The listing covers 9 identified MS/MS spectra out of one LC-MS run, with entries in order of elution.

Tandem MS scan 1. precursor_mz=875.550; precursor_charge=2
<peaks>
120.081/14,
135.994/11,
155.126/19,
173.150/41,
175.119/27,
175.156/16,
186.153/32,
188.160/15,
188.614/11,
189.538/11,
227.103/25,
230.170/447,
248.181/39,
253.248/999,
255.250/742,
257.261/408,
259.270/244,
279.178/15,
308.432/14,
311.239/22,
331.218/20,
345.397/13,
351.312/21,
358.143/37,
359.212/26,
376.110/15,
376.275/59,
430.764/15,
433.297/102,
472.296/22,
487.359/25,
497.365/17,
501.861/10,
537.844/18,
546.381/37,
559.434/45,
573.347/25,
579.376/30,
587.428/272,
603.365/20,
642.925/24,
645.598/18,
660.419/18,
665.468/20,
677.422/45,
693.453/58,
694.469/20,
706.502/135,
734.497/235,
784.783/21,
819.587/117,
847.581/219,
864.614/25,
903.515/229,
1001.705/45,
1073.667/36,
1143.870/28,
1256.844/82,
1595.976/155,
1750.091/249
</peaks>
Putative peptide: (tmt)-K(tmt)FIPEMIGK(tmt)
Probability correct: 99%
Could also be: none
Molecular formula: C74[13C]12H143N14[15N]3O18S
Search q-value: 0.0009
Measured neutral mass: 1749.085 Da
Order not shown by the fragments: P4-E5
Ion assignments:
m/z 376.275: y1
m/z 433.297: y2
m/z 546.381: y3
m/z 677.422: y4
m/z 903.515: y6
m/z 587.428: b1
m/z 734.497: b2
m/z 847.581: b3
m/z 1073.667: b5
m/z 559.434: a1
m/z 706.502: a2
m/z 819.587: a3
m/z 1750.091: prec
m/z 358.143: int(PEM)
m/z 120.081: immonium F
m/z 230.170: intact tag

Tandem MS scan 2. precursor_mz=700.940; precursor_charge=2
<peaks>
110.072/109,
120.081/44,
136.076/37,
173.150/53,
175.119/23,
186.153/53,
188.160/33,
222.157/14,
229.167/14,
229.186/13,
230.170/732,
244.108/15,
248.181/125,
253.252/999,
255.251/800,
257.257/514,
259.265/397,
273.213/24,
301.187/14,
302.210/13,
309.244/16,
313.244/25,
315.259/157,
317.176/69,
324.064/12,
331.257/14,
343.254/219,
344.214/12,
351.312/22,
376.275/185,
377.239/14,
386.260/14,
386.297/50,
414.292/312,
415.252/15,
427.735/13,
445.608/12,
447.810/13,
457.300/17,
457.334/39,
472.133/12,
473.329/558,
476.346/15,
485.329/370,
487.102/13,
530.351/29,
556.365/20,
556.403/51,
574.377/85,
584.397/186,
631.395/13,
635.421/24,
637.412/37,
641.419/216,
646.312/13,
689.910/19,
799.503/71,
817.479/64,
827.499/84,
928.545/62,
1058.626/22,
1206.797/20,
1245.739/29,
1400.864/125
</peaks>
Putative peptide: (tmt)-LAAVGWTPK(tmt)
Probability correct: 99%
Could also be: none
Molecular formula: C61[13C]8H111N13[15N]2O15
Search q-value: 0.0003
Protein match: GDP-L-fucose synthase (KIW84_034051, A0A9D4XZB0)
Taxon: Pisum sativum
Measured neutral mass: 1399.865 Da
Order not shown by the fragments: none
Ion assignments:
m/z 376.275: y1
m/z 473.329: y2
m/z 574.377: y3
m/z 817.479: y5
m/z 1058.626: y8
m/z 343.254: b1
m/z 414.292: b2
m/z 485.329: b3
m/z 584.397: b4
m/z 641.419: b5
m/z 827.499: b6
m/z 928.545: b7
m/z 556.365: y3-H2O
m/z 315.259: a1
m/z 386.297: a2
m/z 457.334: a3
m/z 556.403: a4
m/z 799.503: a6
m/z 1400.864: prec
m/z 230.170: intact tag

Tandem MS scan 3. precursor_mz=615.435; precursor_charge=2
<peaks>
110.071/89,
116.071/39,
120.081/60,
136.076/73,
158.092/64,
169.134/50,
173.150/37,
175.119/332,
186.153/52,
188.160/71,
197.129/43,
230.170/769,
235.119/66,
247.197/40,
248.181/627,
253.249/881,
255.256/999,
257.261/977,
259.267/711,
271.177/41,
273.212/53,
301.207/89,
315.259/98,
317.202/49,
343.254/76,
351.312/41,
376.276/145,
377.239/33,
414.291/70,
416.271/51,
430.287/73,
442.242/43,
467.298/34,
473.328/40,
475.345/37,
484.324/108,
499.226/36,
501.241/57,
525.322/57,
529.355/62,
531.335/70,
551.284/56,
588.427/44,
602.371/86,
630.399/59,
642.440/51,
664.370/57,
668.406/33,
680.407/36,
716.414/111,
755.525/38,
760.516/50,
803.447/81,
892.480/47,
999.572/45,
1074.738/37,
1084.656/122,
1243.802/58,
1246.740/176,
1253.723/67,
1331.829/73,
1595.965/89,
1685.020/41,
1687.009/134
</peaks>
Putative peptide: (tmt)-SVIILVK(tmt)
Probability correct: 90%
Could also be: none
Molecular formula: C53[13C]8H110N10[15N]2O13
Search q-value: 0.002
Protein match: 6-phosphogluconate dehydrogenase, decarboxylating (KIW84_070766, A0A9D4VGJ8)
Taxon: Pisum sativum
Measured neutral mass: 1228.855 Da
Order not shown by the fragments: none
Ion assignments:
m/z 376.276: y1
m/z 475.345: y2
m/z 588.427: y3
m/z 317.202: b1
m/z 416.271: b2
m/z 529.355: b3
m/z 642.440: b4
m/z 755.525: b5
m/z 230.170: intact tag

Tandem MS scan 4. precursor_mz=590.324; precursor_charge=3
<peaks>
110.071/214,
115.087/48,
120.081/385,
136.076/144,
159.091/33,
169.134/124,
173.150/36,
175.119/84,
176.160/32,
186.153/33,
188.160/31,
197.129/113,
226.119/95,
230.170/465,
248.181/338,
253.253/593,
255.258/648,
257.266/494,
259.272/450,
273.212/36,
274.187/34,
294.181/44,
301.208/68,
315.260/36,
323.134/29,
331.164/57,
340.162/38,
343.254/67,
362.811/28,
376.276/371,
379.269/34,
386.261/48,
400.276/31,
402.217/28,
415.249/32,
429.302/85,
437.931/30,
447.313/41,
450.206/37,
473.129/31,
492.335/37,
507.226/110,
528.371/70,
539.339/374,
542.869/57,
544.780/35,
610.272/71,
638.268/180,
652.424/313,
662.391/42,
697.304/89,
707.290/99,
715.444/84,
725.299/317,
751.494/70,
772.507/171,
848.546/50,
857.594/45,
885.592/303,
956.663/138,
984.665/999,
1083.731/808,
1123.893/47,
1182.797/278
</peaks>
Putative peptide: [+229.1629]-AC[+45.9877]GMSVPPVIYK[+229.1629]
Probability correct: 90%
Could also be: none
Protein match: DEK-C domain-containing protein (KIW84_053876, A0A9D4WU77)
Taxon: Pisum sativum
Measured neutral mass: 1767.950 Da
Ion assignments:
m/z 376.276: y1
m/z 539.339: y2
m/z 652.424: y3
m/z 751.494: y4
m/z 848.546: y5
m/z 301.208: b1
m/z 450.206: b2
m/z 507.226: b3
m/z 638.268: b4
m/z 725.299: b5
m/z 707.290: b5-H2O
m/z 273.212: a1
m/z 610.272: a4
m/z 697.304: a5
m/z 294.181: int(VPP)
m/z 136.076: immonium Y
m/z 230.170: intact tag

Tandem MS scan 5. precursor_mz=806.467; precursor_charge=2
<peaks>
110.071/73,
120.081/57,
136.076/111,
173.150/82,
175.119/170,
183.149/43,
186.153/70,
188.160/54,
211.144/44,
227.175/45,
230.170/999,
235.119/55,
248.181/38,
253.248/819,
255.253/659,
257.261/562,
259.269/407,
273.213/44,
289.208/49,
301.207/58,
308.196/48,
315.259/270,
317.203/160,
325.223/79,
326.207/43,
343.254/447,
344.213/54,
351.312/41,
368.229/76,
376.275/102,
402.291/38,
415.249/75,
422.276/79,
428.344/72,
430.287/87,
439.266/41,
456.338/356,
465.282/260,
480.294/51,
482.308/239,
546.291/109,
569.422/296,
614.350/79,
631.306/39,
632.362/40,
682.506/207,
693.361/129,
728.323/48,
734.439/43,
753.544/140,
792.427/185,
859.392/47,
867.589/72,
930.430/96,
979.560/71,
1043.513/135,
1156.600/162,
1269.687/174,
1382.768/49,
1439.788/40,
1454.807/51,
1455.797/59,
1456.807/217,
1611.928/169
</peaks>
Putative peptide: [+229.1629]-LIIIANNC[+45.9877]PPLR
Probability correct: 90%
Could also be: none
Measured neutral mass: 1610.919 Da
Ion assignments:
m/z 175.119: y1
m/z 482.308: y4
m/z 631.306: y5
m/z 859.392: y7
m/z 930.430: y8
m/z 1043.513: y9
m/z 1156.600: y10
m/z 1269.687: y11
m/z 343.254: b1
m/z 456.338: b2
m/z 569.422: b3
m/z 682.506: b4
m/z 753.544: b5
m/z 867.589: b6
m/z 368.229: y3-NH3
m/z 465.282: y4-NH3
m/z 728.323: y6-NH3
m/z 315.259: a1
m/z 428.344: a2
m/z 1611.928: prec
m/z 308.196: int(PPL)
m/z 230.170: intact tag

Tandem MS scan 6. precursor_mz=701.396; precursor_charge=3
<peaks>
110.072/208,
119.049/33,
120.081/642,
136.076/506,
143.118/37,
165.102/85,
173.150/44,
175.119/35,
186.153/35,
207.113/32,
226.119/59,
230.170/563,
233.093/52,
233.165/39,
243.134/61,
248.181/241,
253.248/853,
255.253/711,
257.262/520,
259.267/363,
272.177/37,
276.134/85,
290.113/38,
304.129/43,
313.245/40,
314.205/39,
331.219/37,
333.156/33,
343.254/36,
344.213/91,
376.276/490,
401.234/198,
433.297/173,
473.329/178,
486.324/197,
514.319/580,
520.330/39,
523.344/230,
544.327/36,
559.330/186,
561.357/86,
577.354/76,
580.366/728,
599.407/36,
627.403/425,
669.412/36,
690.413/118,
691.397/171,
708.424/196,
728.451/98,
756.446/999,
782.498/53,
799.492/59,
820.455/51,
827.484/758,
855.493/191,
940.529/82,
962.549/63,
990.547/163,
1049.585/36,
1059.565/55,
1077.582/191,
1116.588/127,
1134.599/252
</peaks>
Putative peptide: (tmt)-NGILEAYSGIFQGFK(tmt)
Probability correct: 99%
Could also be: none
Molecular formula: C93[13C]8H154N20[15N]2O26
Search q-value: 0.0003
Measured neutral mass: 2101.166 Da
Order not shown by the fragments: none
Ion assignments:
m/z 376.276: y1
m/z 523.344: y2
m/z 580.366: y3
m/z 708.424: y4
m/z 855.493: y5
m/z 344.213: b1
m/z 401.234: b2
m/z 514.319: b3
m/z 627.403: b4
m/z 756.446: b5
m/z 827.484: b6
m/z 990.547: b7
m/z 1077.582: b8
m/z 1134.599: b9
m/z 690.413: y4-H2O
m/z 691.397: y4-NH3
m/z 1059.565: b8-H2O
m/z 1116.588: b9-H2O
m/z 486.324: a3
m/z 599.407: a4
m/z 728.451: a5
m/z 799.492: a6
m/z 962.549: a7
m/z 1049.585: a8
m/z 243.134: int(LE)
m/z 276.134: int(FQ)
m/z 333.156: int(FQG)
m/z 120.081: immonium F
m/z 136.076: immonium Y
m/z 230.170: intact tag

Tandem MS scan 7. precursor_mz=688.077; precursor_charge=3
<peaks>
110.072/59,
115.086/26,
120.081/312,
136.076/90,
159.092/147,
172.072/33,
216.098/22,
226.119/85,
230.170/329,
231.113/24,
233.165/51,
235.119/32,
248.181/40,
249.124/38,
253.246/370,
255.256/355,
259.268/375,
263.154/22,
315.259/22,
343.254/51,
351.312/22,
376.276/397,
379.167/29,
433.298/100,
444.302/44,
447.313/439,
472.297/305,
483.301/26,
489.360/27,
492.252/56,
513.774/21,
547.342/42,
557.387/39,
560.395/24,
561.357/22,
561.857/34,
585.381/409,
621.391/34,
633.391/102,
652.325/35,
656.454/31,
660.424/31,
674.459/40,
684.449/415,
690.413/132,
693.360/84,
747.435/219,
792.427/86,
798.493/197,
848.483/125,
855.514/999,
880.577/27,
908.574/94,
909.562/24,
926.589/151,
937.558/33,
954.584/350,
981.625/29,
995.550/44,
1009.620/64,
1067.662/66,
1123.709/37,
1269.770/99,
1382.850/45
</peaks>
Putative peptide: (tmt)-LELVNGVLFTGGWAK(tmt)
Probability correct: 99%
Could also be: none
Molecular formula: C92[13C]8H158N20[15N]2O24
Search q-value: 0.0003
Protein match: folate gamma-glutamyl hydrolase (KIW84_056597, A0A9D4X0Z7)
Taxon: Pisum sativum
Measured neutral mass: 2061.209 Da
Order not shown by the fragments: none
Ion assignments:
m/z 376.276: y1
m/z 447.313: y2
m/z 633.391: y3
m/z 690.413: y4
m/z 747.435: y5
m/z 848.483: y6
m/z 995.550: y7
m/z 343.254: b1
m/z 472.297: b2
m/z 585.381: b3
m/z 684.449: b4
m/z 798.493: b5
m/z 855.514: b6
m/z 954.584: b7
m/z 1067.662: b8
m/z 937.558: b7-NH3
m/z 315.259: a1
m/z 444.302: a2
m/z 557.387: a3
m/z 656.454: a4
m/z 926.589: a7
m/z 172.072: int(NG)
m/z 216.098: int(TGG)
m/z 231.113: int(FT-H2O)
m/z 249.124: int(FT)
m/z 120.081: immonium F
m/z 159.092: immonium W
m/z 230.170: intact tag

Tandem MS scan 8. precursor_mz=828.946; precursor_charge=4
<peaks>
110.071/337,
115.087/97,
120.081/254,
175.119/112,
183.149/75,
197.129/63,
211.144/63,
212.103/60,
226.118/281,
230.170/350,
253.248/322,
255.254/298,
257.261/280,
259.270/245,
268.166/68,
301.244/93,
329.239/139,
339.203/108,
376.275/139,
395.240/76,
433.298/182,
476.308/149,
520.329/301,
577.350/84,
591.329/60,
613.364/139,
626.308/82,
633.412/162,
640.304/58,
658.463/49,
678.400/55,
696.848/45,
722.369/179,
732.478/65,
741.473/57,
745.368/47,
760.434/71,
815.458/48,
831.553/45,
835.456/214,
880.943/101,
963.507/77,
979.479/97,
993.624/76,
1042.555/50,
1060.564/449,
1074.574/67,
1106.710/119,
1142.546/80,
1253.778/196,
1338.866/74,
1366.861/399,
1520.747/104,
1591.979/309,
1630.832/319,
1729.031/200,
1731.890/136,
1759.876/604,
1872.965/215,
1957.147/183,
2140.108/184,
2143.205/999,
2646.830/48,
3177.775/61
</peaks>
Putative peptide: (tmt)-VFHFWQIDRGDELPLGIPQLMMALTR
Probability correct: 99%
Could also be: none
Molecular formula: C150[13C]4H239N38[15N]O38S2
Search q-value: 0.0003
Protein match: Oil body-associated protein 1A (KIW84_052913, A0A9D4WRN6)
Taxon: Pisum sativum
Measured neutral mass: 3311.755 Da
Order not shown by the fragments: W5-Q6, I7-D11, P14-G16, M22-T25
Ion assignments:
m/z 175.119: y1
m/z 591.329: y5
m/z 722.369: y6
m/z 835.456: y7
m/z 963.507: y8
m/z 1060.564: y9
m/z 329.239: b1
m/z 476.308: b2
m/z 613.364: b3
m/z 760.434: b4
m/z 1074.574: b6
m/z 1630.832: b11
m/z 1759.876: b12
m/z 1872.965: b13
m/z 2140.108: b16
m/z 1042.555: y9-H2O
m/z 301.244: a1
m/z 1731.890: a12
m/z 268.166: int(PLG)
m/z 339.203: int(IPQ)
m/z 110.071: immonium H
m/z 120.081: immonium F
m/z 230.170: intact tag

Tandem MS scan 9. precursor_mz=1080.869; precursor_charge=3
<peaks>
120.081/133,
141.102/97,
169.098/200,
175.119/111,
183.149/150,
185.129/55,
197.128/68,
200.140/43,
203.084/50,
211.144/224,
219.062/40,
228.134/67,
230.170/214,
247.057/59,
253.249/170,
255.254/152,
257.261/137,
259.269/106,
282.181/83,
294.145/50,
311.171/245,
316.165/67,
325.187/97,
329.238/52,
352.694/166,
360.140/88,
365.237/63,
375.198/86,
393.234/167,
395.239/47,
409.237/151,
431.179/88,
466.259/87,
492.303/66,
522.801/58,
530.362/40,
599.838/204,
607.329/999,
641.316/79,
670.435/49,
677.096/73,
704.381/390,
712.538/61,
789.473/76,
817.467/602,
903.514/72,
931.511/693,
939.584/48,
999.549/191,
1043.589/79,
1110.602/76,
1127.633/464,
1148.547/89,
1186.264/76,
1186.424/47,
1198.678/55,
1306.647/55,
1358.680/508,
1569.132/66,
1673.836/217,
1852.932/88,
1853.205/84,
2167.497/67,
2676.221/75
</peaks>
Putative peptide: [+229.1629]-YVDPLNITAMAC[+45.9877]PAFPLC[+45.9877]PLAITEAER
Probability correct: 90%
Could also be: none
Measured neutral mass: 3239.585 Da
Ion assignments:
m/z 175.119: y1
m/z 375.198: y3
m/z 999.549: y9
m/z 1148.547: y10
m/z 1358.680: y12
m/z 1673.836: y15
m/z 393.234: b1
m/z 492.303: b2
m/z 607.329: b3
m/z 704.381: b4
m/z 817.467: b5
m/z 931.511: b6
m/z 294.145: y5-H2O++
m/z 1127.633: b8-H2O
m/z 1198.678: b9-H2O
m/z 365.237: a1
m/z 789.473: a5
m/z 903.514: a6
m/z 141.102: int(PA-CO)
m/z 169.098: int(PA)
m/z 183.149: int(PL-CO)
m/z 185.129: int(LA)
m/z 200.140: int(LN-CO)
m/z 203.084: int(AM)
m/z 211.144: int(PL)
m/z 219.062: int(C[+45.9877]P-CO)
m/z 228.134: int(LN)
m/z 247.057: int(C[+45.9877]P)
m/z 282.181: int(PLA)
m/z 316.165: int(PAF)
m/z 325.187: int(PLN)
m/z 360.140: int(PLC[+45.9877])
m/z 431.179: int(C[+45.9877]PLA)
m/z 641.316: int(PLC[+45.9877]PLA)
m/z 120.081: immonium F
m/z 230.170: intact tag

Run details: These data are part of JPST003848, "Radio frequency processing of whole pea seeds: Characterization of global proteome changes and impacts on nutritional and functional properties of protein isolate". Species of origin: Lathyrus oleraceus subsp. oleraceus. Sample conditions: material: seed protein isolate. Digested with trypsin. Tandem mass spectra were obtained on Q Exactive.